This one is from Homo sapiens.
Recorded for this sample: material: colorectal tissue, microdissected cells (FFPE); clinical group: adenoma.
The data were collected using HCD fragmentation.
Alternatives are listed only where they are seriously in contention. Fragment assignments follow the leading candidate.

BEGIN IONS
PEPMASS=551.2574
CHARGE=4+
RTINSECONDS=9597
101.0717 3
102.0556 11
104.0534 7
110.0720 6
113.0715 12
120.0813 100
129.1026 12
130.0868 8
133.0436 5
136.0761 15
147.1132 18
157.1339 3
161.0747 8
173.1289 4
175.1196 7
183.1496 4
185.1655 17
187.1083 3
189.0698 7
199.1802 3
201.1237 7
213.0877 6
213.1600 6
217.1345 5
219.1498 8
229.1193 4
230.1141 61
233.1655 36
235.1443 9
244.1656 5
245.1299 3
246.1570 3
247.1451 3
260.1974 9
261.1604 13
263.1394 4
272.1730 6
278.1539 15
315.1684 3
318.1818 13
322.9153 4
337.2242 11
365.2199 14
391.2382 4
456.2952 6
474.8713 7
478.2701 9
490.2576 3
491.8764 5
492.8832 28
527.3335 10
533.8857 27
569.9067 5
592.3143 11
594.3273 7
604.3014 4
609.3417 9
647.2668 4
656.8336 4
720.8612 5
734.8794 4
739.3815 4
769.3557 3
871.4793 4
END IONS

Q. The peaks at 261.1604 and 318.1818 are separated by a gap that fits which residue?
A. Here the gap is 57.0214, a match for glycine (G) with its residue mass of 57.0215.

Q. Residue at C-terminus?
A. Lysine [K].

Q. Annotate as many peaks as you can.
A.
147.1132 y1
278.1539 y2
391.2382 y3
478.2701 y4
592.3143 y5
739.3815 y6
769.3557 y13(2+)
261.1604 b2
318.1818 b3
129.1026 y1-18
130.0868 y1-17
233.1655 a2
315.1684 int. NSI
102.0556 E immonium
104.0534 M immonium
110.0720 H immonium
120.0813 F immonium
133.0436 C(cam) immonium

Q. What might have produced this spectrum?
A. FLGMESC[+57.0215]GIHETTFNSIMK
Probability: 99%

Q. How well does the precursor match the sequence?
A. The computed m/z is 551.2562; the error is therefore +2.3 ppm.